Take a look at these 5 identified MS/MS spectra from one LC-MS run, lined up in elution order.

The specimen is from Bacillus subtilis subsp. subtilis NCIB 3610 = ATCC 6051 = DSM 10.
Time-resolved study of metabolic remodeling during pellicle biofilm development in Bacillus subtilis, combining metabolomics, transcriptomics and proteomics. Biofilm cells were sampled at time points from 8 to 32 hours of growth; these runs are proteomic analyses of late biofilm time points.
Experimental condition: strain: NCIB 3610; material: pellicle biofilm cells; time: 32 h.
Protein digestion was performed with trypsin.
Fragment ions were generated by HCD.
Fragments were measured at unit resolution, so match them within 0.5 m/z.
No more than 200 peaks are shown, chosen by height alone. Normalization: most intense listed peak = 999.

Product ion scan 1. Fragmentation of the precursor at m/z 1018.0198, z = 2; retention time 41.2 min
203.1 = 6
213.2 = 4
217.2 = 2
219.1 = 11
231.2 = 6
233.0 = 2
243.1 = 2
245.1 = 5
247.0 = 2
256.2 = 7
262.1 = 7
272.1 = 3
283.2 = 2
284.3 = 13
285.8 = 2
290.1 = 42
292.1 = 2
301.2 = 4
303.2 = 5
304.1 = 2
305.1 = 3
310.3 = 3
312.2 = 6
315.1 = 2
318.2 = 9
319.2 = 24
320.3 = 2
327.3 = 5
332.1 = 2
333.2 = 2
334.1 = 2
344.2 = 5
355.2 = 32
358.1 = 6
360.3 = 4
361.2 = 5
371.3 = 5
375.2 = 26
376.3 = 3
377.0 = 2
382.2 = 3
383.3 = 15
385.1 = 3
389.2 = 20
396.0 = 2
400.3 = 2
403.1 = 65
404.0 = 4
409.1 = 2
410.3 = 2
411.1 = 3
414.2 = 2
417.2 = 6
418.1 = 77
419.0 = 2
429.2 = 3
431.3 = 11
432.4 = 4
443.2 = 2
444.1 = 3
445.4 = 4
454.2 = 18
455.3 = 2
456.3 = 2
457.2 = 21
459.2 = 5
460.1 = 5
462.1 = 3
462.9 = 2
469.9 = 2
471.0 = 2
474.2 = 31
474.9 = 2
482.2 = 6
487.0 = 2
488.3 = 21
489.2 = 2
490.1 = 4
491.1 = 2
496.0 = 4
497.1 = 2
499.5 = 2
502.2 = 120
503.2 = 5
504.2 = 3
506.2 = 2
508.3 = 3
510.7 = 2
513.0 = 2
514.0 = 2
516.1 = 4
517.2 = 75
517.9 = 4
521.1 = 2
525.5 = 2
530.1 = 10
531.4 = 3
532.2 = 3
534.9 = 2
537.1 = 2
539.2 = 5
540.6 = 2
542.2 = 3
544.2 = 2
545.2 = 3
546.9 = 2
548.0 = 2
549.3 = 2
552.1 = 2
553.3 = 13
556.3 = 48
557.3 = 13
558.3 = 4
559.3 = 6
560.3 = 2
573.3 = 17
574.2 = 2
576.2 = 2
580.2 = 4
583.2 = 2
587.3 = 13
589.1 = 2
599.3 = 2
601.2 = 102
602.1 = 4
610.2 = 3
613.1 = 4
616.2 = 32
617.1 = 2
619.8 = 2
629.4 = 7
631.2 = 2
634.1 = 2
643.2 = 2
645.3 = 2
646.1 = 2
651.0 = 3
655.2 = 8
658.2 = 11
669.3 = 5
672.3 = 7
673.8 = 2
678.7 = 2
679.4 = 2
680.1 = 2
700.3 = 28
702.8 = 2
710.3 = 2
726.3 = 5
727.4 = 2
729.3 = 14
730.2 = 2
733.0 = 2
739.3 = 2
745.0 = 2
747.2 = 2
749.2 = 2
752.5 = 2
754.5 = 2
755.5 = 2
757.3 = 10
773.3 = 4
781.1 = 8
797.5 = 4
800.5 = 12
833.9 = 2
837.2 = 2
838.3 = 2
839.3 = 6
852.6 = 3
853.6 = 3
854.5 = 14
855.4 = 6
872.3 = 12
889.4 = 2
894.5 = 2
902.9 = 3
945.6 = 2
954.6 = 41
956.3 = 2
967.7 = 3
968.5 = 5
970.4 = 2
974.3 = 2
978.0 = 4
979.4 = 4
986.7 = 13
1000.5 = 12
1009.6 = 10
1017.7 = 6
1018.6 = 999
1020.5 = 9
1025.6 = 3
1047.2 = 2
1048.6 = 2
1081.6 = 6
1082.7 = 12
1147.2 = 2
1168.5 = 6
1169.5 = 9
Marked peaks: y2 +KR at 303.2, y4 +GV at 459.2, y5 +P at 556.3, y6 +L at 669.3, y8 +AG at 797.5, y9 +G at 854.5, y10 +L at 967.7, y12 +GG at 1081.6, b2 +VM at 231.2, b3 +E at 360.3, b5 +DG at 532.2, b9 at 954.6, b4-H2O at 457.2, a2 at 203.1, a8 at 839.3, y5 13C at 557.3, y9 13C at 855.4
First choice: VMEDGFSTSGGLGAGLPGVKR (fairly high)
Modified residues: none; Calculated monoisotopic mass: 2034.0204 Da; Mass error: +2.3 ppm; Matched intensity: 8%; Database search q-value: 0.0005; Organism: Bacillus subtilis; Order not shown by the fragments: V1-M2, D4-G5, F6-S9, A14-G15, G18-V19, K20-R21

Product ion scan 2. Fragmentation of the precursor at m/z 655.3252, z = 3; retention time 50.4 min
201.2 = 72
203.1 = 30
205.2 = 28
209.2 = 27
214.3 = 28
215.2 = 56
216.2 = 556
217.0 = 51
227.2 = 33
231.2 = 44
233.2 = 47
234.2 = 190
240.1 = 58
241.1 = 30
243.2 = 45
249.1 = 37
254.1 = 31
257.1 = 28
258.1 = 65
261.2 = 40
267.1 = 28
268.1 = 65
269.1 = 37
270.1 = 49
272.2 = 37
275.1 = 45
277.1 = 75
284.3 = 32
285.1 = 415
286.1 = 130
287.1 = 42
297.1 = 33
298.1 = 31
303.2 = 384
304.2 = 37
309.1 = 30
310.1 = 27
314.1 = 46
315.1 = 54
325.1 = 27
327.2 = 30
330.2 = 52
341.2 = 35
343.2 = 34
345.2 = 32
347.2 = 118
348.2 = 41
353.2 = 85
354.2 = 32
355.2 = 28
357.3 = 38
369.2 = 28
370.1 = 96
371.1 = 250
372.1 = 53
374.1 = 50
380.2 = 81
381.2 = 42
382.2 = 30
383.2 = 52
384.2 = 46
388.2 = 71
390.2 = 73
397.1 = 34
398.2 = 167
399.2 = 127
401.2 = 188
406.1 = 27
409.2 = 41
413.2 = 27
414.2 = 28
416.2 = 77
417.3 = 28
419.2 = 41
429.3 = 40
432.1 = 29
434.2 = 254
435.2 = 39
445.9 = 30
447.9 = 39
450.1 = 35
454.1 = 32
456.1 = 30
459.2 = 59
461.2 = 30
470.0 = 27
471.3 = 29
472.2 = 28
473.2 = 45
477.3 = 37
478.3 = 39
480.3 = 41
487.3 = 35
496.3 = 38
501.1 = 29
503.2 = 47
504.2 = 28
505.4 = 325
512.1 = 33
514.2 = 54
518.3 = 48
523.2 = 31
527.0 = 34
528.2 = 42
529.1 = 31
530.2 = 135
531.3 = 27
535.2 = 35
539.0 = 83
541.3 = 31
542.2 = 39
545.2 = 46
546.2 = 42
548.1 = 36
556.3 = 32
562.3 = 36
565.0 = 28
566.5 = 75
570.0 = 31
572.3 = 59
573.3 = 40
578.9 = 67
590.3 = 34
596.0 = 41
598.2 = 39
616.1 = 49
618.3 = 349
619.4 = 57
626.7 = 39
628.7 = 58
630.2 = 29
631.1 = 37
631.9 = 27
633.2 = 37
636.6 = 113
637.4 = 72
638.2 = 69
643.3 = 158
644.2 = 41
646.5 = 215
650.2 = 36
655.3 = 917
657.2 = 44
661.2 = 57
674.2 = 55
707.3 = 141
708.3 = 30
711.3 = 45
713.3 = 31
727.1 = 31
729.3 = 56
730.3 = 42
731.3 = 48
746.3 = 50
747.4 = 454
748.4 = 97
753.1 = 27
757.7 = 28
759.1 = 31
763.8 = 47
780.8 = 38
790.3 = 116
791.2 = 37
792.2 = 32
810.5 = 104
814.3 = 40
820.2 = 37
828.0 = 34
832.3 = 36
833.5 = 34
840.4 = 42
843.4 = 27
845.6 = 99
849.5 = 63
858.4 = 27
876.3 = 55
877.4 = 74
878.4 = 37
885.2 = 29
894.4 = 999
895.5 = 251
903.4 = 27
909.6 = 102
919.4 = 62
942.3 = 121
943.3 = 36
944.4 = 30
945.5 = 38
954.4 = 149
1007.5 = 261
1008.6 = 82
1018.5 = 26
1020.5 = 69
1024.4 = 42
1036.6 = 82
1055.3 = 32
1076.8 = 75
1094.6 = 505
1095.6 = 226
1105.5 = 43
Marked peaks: y3 +PER at 401.2, y4 +E at 530.2, y5 +L at 643.3, y6 +F at 790.3, y7 +E at 919.4, y8 +T at 1020.5, b4 at 503.2, b6 +QD at 746.3, b7 +V at 845.6, a3 at 347.2, y4 13C at 531.3, y5 13C at 644.2, y6 13C at 791.2
First choice: MGWKQDVVTEFLEPER (fairly high)
Modified residues: none; Calculated monoisotopic mass: 1962.9509 Da; Mass error: +1.4 ppm; Matched intensity: 7%; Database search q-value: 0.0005; Organism: Bacillus subtilis; Order not shown by the fragments: M1-K4, Q5-D6, P14-R16

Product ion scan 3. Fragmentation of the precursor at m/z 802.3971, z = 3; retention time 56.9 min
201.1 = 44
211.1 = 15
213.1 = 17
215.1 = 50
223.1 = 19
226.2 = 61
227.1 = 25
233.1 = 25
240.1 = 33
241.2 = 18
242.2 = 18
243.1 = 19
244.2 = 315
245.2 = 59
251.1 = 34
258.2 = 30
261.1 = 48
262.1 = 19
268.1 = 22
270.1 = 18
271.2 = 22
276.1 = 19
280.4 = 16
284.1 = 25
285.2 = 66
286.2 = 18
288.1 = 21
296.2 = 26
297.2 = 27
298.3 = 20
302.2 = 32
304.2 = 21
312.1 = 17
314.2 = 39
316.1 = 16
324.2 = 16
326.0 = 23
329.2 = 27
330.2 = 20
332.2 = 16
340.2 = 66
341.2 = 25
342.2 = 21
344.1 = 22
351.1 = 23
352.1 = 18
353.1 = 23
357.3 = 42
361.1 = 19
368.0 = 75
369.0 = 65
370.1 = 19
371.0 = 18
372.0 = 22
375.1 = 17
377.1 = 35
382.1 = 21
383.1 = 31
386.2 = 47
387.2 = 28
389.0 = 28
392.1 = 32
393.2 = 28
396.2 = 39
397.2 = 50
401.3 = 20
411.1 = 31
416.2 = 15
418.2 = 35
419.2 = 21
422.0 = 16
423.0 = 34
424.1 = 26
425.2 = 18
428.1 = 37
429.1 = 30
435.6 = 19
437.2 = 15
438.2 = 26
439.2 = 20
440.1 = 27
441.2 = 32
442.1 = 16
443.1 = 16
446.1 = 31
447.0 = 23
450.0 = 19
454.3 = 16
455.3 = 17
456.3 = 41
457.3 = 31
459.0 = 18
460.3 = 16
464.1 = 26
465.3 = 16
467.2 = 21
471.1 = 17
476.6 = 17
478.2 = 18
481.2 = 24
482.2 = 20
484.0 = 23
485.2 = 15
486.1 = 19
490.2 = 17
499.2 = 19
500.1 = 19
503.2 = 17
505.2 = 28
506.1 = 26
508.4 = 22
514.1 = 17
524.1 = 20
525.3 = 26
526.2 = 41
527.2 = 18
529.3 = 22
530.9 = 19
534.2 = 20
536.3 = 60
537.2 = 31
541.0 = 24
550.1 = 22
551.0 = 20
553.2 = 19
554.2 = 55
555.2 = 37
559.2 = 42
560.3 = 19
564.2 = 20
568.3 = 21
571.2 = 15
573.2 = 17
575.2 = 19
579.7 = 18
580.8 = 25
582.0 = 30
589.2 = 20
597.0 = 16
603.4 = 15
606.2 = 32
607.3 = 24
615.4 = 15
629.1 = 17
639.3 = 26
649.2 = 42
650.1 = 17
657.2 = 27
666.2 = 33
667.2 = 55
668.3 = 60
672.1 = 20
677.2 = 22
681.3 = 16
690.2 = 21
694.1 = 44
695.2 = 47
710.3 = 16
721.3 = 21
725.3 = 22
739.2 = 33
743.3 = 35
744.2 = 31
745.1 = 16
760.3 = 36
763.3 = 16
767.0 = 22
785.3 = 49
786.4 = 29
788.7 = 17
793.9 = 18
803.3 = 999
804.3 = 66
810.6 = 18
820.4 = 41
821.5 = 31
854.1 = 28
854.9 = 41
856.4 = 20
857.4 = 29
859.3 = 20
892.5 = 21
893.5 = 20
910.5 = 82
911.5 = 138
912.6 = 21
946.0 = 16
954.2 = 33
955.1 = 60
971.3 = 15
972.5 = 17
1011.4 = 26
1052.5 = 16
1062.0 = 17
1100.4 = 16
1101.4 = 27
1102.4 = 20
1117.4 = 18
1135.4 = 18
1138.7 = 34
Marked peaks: y2 +NK at 261.1, y3 +M at 392.1, y4 +L at 505.2, y5 +T at 606.2, y6 +H at 743.3, y15^2+ at 854.1, y16^2+ +I at 910.5, y17^2+ +S at 954.2, b3 +ANV at 285.2, b4 +T at 386.2, y2-NH3 or y4-H2O^2+ at 244.2
First choice: ANVTLSISTSAMEEDIHTLMNK (high)
Modified residues: none; Calculated monoisotopic mass: 2404.1614 Da; Mass error: +3.3 ppm; Matched intensity: 11%; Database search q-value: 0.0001; Organism: Bacillus subtilis; Order not shown by the fragments: A1-V3, S8-I16, N21-K22

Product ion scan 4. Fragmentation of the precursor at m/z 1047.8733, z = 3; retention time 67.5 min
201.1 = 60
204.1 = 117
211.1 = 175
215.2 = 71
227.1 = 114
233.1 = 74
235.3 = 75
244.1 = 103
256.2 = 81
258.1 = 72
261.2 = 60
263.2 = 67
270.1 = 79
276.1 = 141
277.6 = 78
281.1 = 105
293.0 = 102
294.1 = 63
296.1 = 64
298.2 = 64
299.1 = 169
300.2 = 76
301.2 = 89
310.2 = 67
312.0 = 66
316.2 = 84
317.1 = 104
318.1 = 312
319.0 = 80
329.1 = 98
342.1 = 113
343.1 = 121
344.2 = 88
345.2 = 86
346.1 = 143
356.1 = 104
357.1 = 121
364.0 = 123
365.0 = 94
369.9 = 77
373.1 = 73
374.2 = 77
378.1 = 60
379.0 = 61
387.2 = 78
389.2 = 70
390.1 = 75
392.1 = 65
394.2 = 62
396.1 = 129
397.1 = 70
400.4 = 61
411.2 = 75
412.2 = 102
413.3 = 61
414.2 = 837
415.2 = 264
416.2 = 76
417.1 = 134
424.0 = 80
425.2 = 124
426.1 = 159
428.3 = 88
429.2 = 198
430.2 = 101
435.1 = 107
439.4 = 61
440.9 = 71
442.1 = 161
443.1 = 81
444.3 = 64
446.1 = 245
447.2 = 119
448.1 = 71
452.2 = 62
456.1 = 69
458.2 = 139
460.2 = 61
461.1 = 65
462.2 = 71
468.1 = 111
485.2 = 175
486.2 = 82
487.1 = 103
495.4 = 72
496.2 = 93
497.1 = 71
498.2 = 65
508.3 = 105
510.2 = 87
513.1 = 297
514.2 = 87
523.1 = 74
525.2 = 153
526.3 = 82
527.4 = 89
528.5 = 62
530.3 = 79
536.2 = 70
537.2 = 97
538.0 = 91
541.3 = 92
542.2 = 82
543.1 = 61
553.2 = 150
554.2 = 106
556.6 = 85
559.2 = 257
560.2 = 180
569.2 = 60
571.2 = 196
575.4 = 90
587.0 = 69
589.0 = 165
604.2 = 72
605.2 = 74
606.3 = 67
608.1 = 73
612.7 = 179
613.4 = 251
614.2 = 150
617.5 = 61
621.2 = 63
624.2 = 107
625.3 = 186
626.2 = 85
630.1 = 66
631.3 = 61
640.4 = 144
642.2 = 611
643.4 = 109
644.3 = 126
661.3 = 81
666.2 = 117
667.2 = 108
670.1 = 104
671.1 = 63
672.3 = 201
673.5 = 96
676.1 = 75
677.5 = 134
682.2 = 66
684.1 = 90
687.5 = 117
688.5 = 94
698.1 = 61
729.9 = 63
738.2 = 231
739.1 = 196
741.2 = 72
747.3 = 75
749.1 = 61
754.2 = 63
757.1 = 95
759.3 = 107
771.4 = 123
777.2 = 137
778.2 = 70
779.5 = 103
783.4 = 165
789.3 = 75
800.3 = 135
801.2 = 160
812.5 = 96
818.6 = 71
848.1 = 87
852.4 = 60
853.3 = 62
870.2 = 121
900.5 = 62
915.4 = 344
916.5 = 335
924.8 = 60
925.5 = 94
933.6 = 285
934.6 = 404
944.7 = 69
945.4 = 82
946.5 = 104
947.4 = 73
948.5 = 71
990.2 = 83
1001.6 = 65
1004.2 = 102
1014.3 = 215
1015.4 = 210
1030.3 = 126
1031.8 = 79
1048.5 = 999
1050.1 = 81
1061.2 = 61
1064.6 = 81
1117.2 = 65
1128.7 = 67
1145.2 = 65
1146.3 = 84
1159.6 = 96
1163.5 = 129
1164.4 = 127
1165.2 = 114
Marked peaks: y2 +GK at 204.1, y3 +N at 318.1, y4 +Q at 446.1, y6 +LL at 672.3, y8 +DQ at 915.4, y17^2+ at 933.6, b3 +VSE at 316.2, b5 +SG at 460.2, b10 at 945.4, b12 +FA at 1163.5, b21^2+ at 1064.6, b5-H2O at 442.1, y5 or b6 at 559.2, y6 13C at 673.5
First choice: VSESGVESLGFAIPSNDVEPIVDQLLQNGK (fairly high)
Modified residues: none; Calculated monoisotopic mass: 3140.5877 Da; Mass error: +3.3 ppm; Matched intensity: 10%; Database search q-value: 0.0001; Organism: Bacillus subtilis; Order not shown by the fragments: V1-E3, S4-G5, V6-G10, F11-A12, P14-I21, D23-Q24, G29-K30

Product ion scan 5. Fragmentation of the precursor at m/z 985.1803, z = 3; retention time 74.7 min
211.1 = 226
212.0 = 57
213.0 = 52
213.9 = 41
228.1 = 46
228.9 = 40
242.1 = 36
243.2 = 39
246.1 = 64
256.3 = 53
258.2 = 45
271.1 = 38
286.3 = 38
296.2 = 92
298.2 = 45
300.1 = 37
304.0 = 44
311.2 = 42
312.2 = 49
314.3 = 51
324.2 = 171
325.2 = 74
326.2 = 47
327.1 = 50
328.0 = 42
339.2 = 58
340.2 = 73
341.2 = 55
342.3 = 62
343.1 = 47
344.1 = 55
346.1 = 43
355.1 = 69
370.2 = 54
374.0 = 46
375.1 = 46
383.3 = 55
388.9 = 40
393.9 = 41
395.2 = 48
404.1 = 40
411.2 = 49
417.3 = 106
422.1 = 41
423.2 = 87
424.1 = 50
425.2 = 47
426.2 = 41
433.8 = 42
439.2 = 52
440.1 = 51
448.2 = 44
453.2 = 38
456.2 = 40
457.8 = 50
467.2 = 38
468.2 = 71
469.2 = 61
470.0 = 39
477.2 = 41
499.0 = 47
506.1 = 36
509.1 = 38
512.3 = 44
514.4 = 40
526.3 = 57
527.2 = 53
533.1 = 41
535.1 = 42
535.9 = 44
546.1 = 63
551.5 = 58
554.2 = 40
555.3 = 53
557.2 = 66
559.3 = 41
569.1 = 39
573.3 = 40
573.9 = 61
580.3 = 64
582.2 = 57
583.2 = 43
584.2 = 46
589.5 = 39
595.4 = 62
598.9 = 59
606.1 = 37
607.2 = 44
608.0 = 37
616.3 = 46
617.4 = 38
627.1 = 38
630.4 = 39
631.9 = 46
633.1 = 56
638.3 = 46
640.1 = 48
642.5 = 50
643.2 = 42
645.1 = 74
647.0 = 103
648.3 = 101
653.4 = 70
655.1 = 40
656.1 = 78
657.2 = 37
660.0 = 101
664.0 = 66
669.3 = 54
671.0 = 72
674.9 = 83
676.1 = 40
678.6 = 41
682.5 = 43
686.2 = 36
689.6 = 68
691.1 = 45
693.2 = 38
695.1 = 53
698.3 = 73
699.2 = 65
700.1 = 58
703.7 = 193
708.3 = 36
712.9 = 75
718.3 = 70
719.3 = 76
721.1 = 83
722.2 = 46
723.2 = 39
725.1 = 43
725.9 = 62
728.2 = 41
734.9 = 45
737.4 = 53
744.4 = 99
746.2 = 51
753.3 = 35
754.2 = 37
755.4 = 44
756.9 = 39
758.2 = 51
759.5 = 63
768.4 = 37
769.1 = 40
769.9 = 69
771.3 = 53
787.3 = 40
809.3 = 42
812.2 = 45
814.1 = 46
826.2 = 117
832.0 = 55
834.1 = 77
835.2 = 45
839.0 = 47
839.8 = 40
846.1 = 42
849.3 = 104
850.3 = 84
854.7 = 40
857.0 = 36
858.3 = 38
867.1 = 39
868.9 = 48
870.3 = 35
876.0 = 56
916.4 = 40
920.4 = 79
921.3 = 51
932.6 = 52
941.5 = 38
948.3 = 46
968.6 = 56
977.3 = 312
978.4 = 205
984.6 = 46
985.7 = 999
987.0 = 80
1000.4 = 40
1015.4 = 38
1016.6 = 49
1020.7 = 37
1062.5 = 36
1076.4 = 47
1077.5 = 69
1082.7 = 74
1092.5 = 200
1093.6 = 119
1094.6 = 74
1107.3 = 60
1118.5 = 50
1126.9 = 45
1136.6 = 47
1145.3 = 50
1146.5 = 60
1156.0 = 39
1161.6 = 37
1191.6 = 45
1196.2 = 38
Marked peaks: y2 +ER at 304.0, y3 +L at 417.3, y4 +E at 546.1, y5 +T at 647.0, y5^2+ at 324.2, y6 +A at 718.3, y7 +M at 849.3, y8 +A at 920.4, y9 +G at 977.3, y10 +D at 1092.5, b5 at 584.2, b9 at 1062.5, y8 13C at 921.3, y9 13C at 978.4, y10 13C at 1093.6
First choice: MNPIQHILDTYPLIVLDGAMATELER (high)
Modified residues: none; Calculated monoisotopic mass: 2952.5089 Da; Mass error: +3.4 ppm; Matched intensity: 14%; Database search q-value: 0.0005; Organism: Bacillus subtilis; Order not shown by the fragments: M1-Q5, H6-D9, T10-L16, E25-R26